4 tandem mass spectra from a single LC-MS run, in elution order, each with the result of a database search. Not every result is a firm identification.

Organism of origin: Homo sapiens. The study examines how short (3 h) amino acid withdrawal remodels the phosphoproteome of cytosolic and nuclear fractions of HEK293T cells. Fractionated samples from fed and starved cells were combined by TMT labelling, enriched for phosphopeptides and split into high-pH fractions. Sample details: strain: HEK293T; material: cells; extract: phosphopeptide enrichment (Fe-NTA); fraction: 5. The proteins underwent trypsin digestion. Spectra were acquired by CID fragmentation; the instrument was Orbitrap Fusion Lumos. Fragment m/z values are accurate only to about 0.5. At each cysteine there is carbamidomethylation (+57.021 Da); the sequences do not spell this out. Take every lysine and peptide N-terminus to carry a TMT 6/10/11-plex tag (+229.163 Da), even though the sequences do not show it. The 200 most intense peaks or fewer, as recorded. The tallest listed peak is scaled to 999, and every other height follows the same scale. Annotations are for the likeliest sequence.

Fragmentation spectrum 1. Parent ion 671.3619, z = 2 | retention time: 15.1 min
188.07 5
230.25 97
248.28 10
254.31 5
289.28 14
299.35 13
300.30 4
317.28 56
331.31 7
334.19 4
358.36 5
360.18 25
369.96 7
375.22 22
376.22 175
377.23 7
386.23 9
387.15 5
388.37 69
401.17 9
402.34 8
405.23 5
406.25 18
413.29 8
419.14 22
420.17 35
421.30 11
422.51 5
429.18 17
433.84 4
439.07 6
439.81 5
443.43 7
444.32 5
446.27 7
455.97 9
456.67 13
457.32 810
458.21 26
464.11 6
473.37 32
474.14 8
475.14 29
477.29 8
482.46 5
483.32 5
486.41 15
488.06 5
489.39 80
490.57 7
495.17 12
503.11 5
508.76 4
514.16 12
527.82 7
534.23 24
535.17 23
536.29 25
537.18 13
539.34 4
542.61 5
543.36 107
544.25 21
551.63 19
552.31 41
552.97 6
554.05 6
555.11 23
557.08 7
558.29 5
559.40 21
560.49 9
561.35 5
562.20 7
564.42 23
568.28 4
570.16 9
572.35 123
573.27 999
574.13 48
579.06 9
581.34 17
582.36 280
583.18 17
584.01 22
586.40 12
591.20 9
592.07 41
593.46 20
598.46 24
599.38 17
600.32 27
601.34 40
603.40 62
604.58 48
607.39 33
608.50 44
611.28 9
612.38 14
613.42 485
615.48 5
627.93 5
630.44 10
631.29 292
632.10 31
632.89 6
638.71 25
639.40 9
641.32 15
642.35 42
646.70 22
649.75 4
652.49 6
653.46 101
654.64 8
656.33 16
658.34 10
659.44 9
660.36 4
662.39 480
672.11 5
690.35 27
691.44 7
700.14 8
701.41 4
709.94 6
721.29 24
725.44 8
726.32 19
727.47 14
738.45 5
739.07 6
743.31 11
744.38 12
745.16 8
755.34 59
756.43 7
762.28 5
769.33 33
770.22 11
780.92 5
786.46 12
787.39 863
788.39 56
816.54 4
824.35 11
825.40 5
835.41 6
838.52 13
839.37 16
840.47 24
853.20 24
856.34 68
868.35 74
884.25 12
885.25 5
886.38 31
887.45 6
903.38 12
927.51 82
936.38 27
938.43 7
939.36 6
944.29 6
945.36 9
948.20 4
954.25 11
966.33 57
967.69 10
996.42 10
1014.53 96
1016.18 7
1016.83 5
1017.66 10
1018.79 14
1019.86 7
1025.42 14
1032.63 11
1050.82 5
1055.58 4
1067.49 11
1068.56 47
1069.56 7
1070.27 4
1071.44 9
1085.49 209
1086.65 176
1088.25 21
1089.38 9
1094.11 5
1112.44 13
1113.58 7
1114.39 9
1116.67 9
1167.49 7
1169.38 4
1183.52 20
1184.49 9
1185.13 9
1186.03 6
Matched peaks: 787.39 -> y5; 457.32 -> b3-H3PO4; 662.39 -> p-H2O²⁺; 376.22 -> y1; 927.51 -> y7-H3PO4; 489.39 -> y2; 868.35 -> b7-H3PO4; 388.37 -> b2; 603.40 -> y3; 755.34 -> b6-H3PO4; 966.33 -> b7; 317.28 -> b1; 788.39 -> y5 isotope; 936.38 -> y6-H2O; 690.35 -> y4; 458.21 -> b3-H3PO4 isotope; 360.18 -> a2; 721.29 -> b5-H2O; 555.11 -> b3; 756.43 -> b6-H3PO4 isotope; 490.57 -> y2 isotope; 691.44 -> y4 isotope; 377.23 -> y1 isotope
Leading candidate: SAS(ph)PSNIK
Estimated probability: 98%
Modifications: phosphorylation on S3 | Bond coverage: 7 of 7 | Protein: SNF-related serine/threonine-protein kinase (SNRK, Q9NRH2)

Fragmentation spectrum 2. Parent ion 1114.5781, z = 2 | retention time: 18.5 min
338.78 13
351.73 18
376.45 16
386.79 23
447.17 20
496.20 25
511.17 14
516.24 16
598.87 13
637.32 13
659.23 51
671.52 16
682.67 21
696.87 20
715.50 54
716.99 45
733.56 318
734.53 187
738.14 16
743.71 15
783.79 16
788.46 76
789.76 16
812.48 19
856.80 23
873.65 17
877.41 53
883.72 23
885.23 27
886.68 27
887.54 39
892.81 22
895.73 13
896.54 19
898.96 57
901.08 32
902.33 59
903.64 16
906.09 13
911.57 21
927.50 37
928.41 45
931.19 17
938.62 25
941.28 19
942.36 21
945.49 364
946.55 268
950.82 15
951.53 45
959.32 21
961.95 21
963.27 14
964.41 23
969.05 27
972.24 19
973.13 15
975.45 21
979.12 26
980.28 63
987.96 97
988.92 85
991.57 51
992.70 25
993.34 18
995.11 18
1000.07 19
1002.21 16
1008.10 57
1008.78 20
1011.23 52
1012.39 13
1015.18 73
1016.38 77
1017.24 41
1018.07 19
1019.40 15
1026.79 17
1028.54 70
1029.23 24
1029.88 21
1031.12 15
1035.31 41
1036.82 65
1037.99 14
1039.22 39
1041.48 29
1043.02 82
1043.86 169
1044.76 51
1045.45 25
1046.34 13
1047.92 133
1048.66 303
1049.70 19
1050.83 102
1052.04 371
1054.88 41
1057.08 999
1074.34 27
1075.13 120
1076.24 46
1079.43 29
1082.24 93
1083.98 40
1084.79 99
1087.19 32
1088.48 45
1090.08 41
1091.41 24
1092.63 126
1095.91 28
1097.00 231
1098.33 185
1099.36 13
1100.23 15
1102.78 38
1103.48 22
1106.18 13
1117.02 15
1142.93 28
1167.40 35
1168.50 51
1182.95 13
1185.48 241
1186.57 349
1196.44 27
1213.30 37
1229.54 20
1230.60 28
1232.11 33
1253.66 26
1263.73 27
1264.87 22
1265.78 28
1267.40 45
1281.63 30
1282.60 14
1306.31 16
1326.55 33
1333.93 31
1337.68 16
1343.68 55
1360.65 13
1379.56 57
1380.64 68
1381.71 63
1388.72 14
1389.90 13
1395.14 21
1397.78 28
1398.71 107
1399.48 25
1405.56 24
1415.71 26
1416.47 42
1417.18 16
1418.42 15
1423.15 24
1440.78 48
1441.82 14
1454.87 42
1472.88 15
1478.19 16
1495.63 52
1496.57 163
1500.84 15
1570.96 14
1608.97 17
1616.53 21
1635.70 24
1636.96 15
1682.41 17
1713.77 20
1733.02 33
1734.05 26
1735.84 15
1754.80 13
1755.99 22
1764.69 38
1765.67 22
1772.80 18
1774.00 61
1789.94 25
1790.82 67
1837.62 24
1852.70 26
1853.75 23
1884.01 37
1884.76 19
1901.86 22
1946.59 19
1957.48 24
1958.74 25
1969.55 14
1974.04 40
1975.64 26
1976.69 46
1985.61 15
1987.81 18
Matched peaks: 945.49 -> y4; 733.56 -> y2; 946.55 -> y4 isotope; 1185.48 -> b8-H3PO4; 734.53 -> y2 isotope; 1084.79 -> b7-H2O; 788.46 -> b4; 1028.54 -> y5-H3PO4; 1380.64 -> b9; 1381.71 -> b9 isotope; 715.50 -> y2-H2O; 1495.63 -> b10; 659.23 -> b3; 1440.78 -> y8; 1733.02 -> y10; 1397.78 -> b10-H3PO4; 1734.05 -> y10 isotope; 496.20 -> b2; 1441.82 -> y8 isotope
Leading candidate: HEYELNST(ph)PDKK
Estimated probability: 95%
Modifications: phosphorylation on T8 | Bond coverage: 6 of 11 | Protein: Protein TASOR (TASOR, Q9UK61)

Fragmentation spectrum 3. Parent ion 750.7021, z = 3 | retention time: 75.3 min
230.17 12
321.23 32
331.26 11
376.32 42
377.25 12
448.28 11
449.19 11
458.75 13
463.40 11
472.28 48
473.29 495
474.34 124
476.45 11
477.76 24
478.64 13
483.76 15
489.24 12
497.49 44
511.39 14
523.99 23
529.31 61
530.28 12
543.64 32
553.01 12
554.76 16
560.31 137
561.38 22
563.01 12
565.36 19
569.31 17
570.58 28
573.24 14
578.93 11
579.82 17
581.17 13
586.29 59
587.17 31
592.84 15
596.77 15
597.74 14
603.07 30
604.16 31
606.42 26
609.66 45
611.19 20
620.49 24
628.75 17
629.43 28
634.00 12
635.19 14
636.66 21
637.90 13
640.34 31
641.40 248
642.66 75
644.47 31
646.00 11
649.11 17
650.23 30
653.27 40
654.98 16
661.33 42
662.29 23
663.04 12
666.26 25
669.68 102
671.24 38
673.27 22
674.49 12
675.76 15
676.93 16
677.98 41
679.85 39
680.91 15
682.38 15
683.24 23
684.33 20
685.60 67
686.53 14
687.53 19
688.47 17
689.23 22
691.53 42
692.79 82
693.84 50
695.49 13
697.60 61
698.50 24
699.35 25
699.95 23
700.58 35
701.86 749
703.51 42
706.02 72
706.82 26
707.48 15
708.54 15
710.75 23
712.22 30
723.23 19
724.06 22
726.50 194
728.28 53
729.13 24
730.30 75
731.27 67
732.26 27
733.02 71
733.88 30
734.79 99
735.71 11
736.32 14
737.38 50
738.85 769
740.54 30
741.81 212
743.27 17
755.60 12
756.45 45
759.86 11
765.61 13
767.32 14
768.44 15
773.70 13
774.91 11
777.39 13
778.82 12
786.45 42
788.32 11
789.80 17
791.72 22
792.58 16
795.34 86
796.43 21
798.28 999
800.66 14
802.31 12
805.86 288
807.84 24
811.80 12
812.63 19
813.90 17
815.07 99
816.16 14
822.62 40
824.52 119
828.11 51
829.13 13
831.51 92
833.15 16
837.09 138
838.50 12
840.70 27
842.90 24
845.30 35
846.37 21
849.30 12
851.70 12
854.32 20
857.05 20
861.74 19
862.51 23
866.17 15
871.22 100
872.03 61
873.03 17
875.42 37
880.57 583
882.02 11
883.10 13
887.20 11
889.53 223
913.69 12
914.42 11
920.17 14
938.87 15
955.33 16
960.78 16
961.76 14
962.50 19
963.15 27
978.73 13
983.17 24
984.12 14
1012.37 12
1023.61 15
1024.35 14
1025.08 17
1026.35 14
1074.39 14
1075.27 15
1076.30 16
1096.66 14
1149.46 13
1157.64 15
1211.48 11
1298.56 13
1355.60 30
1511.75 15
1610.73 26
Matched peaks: 880.57 -> b15-H2O²⁺; 473.29 -> y2; 805.86 -> b14²⁺; 889.53 -> b15²⁺; 560.31 -> y8²⁺; 474.34 -> y2 isotope; 376.32 -> y1; 640.34 -> y3; 740.54 -> b6-H2O; 570.58 -> b4; 1610.73 -> b14; 377.25 -> y1 isotope
Leading candidate: GGLLTSEEDSGFSTS(ph)PK
Estimated probability: 45%
Alternatives: GGLLTS(ph)EEDSGFSTSPK (confidence 30%); GGLLTSEEDSGFS(ph)TSPK (confidence 5%); anything else (confidence 20%)

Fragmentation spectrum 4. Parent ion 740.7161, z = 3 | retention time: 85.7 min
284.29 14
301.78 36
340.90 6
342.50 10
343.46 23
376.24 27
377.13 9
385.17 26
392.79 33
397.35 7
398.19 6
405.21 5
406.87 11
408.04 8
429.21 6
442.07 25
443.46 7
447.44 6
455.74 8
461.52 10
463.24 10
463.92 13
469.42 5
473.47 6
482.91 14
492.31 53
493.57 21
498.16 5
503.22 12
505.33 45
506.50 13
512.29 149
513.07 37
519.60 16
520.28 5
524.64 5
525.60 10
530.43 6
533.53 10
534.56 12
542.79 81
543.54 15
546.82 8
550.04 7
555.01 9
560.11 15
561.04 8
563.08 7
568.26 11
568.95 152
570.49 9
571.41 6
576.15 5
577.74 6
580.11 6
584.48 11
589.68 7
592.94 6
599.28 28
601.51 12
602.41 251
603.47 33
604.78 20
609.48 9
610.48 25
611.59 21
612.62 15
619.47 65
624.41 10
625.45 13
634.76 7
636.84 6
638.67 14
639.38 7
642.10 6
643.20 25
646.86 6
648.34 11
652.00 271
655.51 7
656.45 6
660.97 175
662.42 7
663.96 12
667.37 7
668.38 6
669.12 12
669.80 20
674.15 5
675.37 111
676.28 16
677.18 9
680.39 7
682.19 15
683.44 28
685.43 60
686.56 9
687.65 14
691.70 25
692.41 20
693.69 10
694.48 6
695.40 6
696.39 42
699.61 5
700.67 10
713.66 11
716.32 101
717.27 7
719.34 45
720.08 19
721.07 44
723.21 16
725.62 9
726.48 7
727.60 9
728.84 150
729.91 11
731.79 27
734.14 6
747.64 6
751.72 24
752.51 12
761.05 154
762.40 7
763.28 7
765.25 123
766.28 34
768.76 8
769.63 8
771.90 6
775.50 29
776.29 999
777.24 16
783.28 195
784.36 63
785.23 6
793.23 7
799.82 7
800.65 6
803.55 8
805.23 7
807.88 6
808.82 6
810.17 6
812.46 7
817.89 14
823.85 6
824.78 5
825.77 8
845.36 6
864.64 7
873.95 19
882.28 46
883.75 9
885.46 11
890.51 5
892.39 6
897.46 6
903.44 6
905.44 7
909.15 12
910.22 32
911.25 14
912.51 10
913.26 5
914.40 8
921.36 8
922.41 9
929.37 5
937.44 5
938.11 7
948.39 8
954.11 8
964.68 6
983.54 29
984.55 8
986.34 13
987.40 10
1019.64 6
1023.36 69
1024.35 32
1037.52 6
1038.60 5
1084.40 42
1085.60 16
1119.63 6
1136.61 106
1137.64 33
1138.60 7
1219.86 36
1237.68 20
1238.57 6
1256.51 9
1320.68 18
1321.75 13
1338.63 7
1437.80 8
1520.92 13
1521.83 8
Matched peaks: 602.41 -> y3; 783.28 -> y4; 660.97 -> b10-H2O²⁺; 761.05 -> b12-H3PO4²⁺; 568.95 -> b8²⁺; 512.29 -> b7²⁺; 765.25 -> y4-H2O; 1136.61 -> b8; 542.79 -> y7²⁺; 1023.36 -> b7; 619.47 -> b9²⁺; 685.43 -> y4-H3PO4; 492.31 -> y6²⁺; 882.28 -> y5; 719.34 -> b11²⁺; 505.33 -> y2; 1084.40 -> y7; 301.78 -> y3²⁺; 1137.64 -> b8 isotope; 603.47 -> y3 isotope; 910.22 -> b6; 1024.35 -> b7 isotope; 983.54 -> y6; 599.28 -> y8²⁺; 376.24 -> y1; 911.25 -> b6 isotope; 506.50 -> y2 isotope; 686.56 -> y4-H3PO4 isotope; 377.13 -> y1 isotope; 984.55 -> y6 isotope
Leading candidate: GIS(ph)QTNLITTVT(ph)PEK
Estimated probability: 70%
Alternatives: GISQT(ph)NLITTVT(ph)PEK (confidence 30%)
Protein: Band 4.1-like protein 3 (EPB41L3, Q9Y2J2)